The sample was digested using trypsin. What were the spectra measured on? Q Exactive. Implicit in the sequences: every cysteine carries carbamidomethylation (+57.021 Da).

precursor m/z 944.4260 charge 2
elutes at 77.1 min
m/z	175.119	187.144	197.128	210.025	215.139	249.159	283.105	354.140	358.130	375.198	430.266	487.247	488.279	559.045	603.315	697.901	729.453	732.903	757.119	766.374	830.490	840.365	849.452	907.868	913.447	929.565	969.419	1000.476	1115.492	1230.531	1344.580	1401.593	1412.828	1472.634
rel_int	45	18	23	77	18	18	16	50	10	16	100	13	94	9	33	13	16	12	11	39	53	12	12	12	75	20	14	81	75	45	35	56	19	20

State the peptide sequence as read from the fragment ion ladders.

For the precursor at m/z 944.4260 in charge state 2+, the neutral mass is 1886.837 Da.

y series read C-terminus first; origin at water plus a proton (19.018):
y1 175.119: +156.101 = R
y3 375.198: +200.079 = maybe A + E; order not shown
y4 488.279: +113.081 = L/I
y5 603.315: +115.036 = D
y6 766.374: +163.059 = Y
y7 913.447: +147.073 = F
y8 1000.476: +87.029 = S
y9 1115.492: +115.016 = perhaps D
y10 1230.531: +115.039 = D
y11 1344.580: +114.049 = N
y12 1401.593: +57.013 = G
y13 1472.634: +71.041 = A
Going from the last y ion to the whole peptide (MH+): 415.21 = unidentified residues

The b-ion series, read from the N-terminus, with a start of 1.007 (one proton):
b2 215.139: +214.132 = maybe L/I + T; order not shown
b? 487.247: +272.108 = unidentified residues

The complement of y 1472.634 lies 201.08 from b 215.139: maybe N + S; order not shown

Putting the steps together: {214.132}{201.08}AGND{115.016}SFYDL{200.079}R. This is not a full sequence. I and L are not distinguished.

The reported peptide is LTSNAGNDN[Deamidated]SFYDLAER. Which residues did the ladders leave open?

LT accounts for the 214.132 gap (calc. 214.132).
SN accounts for the 201.08 gap (calc. 201.075).
N[Deamidated] accounts for the 115.016 gap (calc. 115.027).
AE accounts for the 200.079 gap (calc. 200.080).
Calculated mass 1886.828 Da; observed 1886.837 Da.

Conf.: firm
Peak annotations: 175.119 is y(1), 187.144 is a(2), 197.128 is b(2)-H2O, 215.139 is b(2), 375.198 is y(3), 487.247 is b(5), 488.279 is y(4), 603.315 is y(5), 766.374 is y(6), 913.447 is y(7), 1000.476 is y(8), 1115.492 is y(9), 1230.531 is y(10), 1344.580 is y(11), 1401.593 is y(12), 1472.634 is y(13)